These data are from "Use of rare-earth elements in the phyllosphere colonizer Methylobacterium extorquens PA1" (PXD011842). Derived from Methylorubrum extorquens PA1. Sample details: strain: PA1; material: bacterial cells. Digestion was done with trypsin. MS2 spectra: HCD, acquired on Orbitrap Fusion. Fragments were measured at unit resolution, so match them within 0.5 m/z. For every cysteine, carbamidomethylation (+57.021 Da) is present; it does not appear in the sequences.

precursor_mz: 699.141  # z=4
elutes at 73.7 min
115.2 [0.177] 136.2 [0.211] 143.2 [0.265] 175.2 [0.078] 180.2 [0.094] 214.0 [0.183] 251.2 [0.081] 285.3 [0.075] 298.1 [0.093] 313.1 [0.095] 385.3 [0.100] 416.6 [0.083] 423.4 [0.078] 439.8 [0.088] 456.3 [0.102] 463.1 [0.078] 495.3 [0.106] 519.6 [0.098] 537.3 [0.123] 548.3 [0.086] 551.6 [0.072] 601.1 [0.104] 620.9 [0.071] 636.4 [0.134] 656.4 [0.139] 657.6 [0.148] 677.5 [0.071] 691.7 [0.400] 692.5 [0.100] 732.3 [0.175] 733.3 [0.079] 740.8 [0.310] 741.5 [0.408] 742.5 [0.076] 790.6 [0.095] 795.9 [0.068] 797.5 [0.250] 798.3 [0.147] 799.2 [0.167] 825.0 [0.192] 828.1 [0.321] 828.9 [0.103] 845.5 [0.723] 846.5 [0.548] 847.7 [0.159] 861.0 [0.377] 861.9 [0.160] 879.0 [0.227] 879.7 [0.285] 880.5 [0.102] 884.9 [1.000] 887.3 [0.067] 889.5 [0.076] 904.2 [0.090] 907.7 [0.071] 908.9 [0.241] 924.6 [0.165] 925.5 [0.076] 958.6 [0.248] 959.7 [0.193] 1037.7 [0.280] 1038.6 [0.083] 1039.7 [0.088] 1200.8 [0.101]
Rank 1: AAAVLRPSGTLYLVANTHLPYEAPLR
Confidence: 99%
Next best: none found
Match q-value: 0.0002
Peak labels:
- immonium Y, 136.2
- b(2), 143.2
- y(1), 175.2
- b(3) or b(5)²⁺, 214.0
- a(4), 285.3
- b(4), 313.1
- y(3), 385.3
- y(7)²⁺, 423.4
- y(4), 456.3
- b(10)²⁺, 463.1
- b(11)²⁺, 519.6
- b(12)²⁺, 601.1
- b(13)²⁺, 657.6
- y(12)²⁺, 691.7
- y(13)²⁺, 740.8
- y(14)²⁺, 797.5
- y(22)³⁺, 828.1
- y(7), 845.5
- y(23)³⁺, 861.0
- y(24)³⁺, 884.9
- b(10), 924.6
- b(10) iso1, 925.5
- y(8), 958.6
- y(8) iso1, 959.7
- b(11), 1037.7
- b(11) iso1, 1038.6
- b(12), 1200.8